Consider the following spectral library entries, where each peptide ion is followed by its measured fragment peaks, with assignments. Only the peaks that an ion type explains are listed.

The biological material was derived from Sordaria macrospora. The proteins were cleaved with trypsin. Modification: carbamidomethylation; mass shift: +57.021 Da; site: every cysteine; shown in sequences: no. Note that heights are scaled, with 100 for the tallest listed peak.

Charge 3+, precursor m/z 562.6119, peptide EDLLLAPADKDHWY
136.076 39 immonium Y
159.092 69 immonium W
217.082 19 a2
227.066 33 b2-18
245.076 67 b2
284.123 9 int PAD
298.212 10 int LLA
340.149 31 b3-18
342.203 10 int DLL
358.162 27 b3
368.160 23 y2
453.234 23 b4-18
505.218 18 y3
516.233 62 y8^2
551.754 12 y9^2
664.305 53 int PADKDH
748.338 12 y5
863.364 43 y6
934.400 58 y7
1031.456 100 y8
How sure: 99%

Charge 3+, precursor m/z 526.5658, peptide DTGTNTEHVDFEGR
120.081 3 immonium F
131.081 7 int TG-28
141.066 5 int TG-18
158.092 5 y1-17
159.076 8 int TG
175.119 6 y1
188.103 3 int TN-28
189.087 100 a2
198.087 6 int TN-18
199.071 25 b2-18
215.114 3 y2-17
216.097 10 int TN
217.082 32 b2
232.140 40 y2
237.135 5 int HV
249.098 5 int EH-18
256.094 10 b3-18
267.109 5 int EH
352.160 2 int HVD
361.182 8 y3
368.157 4 int TEH
374.167 6 int TGTN
482.201 5 int NTEH
508.251 54 y4
545.250 10 y9^2
593.761 5 y10-17^2
602.275 14 y10^2
623.279 85 y5
644.286 3 y11-17^2
652.794 7 y11^2
722.345 70 y6
859.404 100 y7
970.433 5 y8-18
988.446 32 y8
1089.491 15 y9
1203.539 4 y10
1343.587 32 y12-18
1361.604 60 y12
How sure: 99%

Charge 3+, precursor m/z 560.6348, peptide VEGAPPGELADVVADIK
129.102 15 y1-18
130.086 10 y1-17
147.113 20 y1
155.081 4 int PG
157.134 6 int LA-28
185.128 4 int LA
187.071 12 int EG
187.108 5 int DV-28
201.124 34 a2
215.103 7 int DV
229.118 26 b2
252.135 10 int PPG
258.109 4 int EGA
260.197 45 y2
284.123 10 int PGE
286.139 53 b3
300.156 14 int GEL
314.171 10 int ELA
329.182 6 a4
357.175 20 b4
375.224 14 y3
381.177 48 int PPGE
385.208 13 int ADVV
399.226 4 int LADV
446.259 34 y4
454.232 13 b5
494.262 7 int PPGEL
545.330 41 y5
551.282 6 b6
580.308 4 a7
608.306 17 b7
644.400 31 y6
709.349 20 a8
719.339 4 b8-18
737.346 99 b8
759.424 100 y7
822.433 6 a9
830.460 81 y8
850.437 13 b9
943.542 12 y9
1323.712 19 y13
How sure: 99%

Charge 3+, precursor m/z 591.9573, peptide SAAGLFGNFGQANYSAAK
129.066 9 int AG
129.102 36 y1-18
130.087 9 y1-17
136.076 18 immonium Y
147.113 20 y1
159.077 78 b2
172.072 12 int GN
205.097 10 int FG
218.149 21 y2
230.113 15 b3
242.149 12 int AGL
261.159 91 int LF
269.125 20 b4-18
278.116 5 int NY
287.135 21 b4
289.185 22 y3
319.140 32 int FGN
333.156 7 int FGQ
371.168 22 int GQAN
372.224 14 a5
376.217 47 y4
382.208 17 b5-18
400.217 15 b5
529.279 5 b6-18
539.282 38 y5
547.288 5 b6
636.300 6 y6-17
653.326 61 y6
707.341 5 y7-17
718.347 8 b8
724.363 100 y7
834.399 5 y8-18
835.392 25 y8-17
852.417 34 y8
892.419 16 y9-17
909.445 93 y9
1056.508 6 y10
How sure: 99%

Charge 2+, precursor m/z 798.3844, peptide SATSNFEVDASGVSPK
120.081 7 immonium F
129.102 13 y1-18
147.113 11 y1
159.076 20 b2
161.092 7 int TS-28
171.076 8 int TS-18
189.087 8 int TS
202.082 7 int SN
242.113 10 b3-18
244.165 24 y2
260.124 14 b3
262.119 5 int NF
285.119 6 int TSN-18
286.138 5 int VDA
303.130 8 int TSN
329.145 12 b4-18
331.197 46 y3
443.193 9 b5-18
444.174 13 b5-17
487.287 15 y5
574.318 21 y6
590.258 9 b6-18
591.240 7 b6-17
608.267 9 b6
645.356 27 y7
719.296 6 b7-18
760.384 63 y8
859.447 83 y9
970.483 13 y10-18
988.494 100 y10
1135.567 59 y11
1249.597 28 y12
1336.639 30 y13
1437.676 6 y14
How sure: 99%